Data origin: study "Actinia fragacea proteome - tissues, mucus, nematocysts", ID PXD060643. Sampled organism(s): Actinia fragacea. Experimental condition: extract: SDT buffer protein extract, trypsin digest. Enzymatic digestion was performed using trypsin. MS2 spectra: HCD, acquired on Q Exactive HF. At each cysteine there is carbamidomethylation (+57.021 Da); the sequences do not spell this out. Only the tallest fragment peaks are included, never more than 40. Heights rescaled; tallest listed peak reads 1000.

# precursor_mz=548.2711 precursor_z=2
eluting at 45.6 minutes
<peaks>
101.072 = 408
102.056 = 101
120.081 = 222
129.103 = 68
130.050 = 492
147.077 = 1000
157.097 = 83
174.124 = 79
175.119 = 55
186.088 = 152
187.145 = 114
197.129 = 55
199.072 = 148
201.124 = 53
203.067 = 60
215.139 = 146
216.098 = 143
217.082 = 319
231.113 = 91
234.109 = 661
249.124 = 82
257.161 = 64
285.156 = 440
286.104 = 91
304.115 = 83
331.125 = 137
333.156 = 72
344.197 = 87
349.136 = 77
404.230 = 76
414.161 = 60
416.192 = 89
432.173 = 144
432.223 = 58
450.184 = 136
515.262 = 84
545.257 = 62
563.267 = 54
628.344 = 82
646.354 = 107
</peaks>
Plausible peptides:
1. VGQFTLTDSQ - 0.99
Molecular formula: C47H74N12O18 | Precursor mass error: +3.0 ppm | Share of listed intensity explained: 90% | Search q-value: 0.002 | Protein match: Calmodulin-like protein 12 (LOC116305655, A0A6P8IVY0) | Protein positions: 2-11 | Neutral mass: 1094.528 Da | Cleavage: one end was not made by the enzyme
Annotation: 101.07 Imm-Q | 120.08 Imm-F | 129.10 a2 | 130.05 y1-NH3 | 147.08 y1 | 157.10 b2 | 186.09 int GQ | 187.15 int TL-CO | 197.13 int TL-H2O | 203.07 int DS | 215.14 int TL | 216.10 y2-H2O | 217.08 y2-NH3 | 231.11 int FT-H2O | 234.11 y2 | 249.12 int FT | 257.16 a3 | 285.16 b3 | 286.10 int TDS-H2O | 304.12 int TDS | 331.13 y3-H2O | 333.16 int GQF | 349.14 y3 | 404.23 a4 | 432.17 y4-H2O | 432.22 b4 | 450.18 y4 | 515.26 b5-H2O | 545.26 y5-H2O | 563.27 y5 | 628.34 b6-H2O | 646.35 b6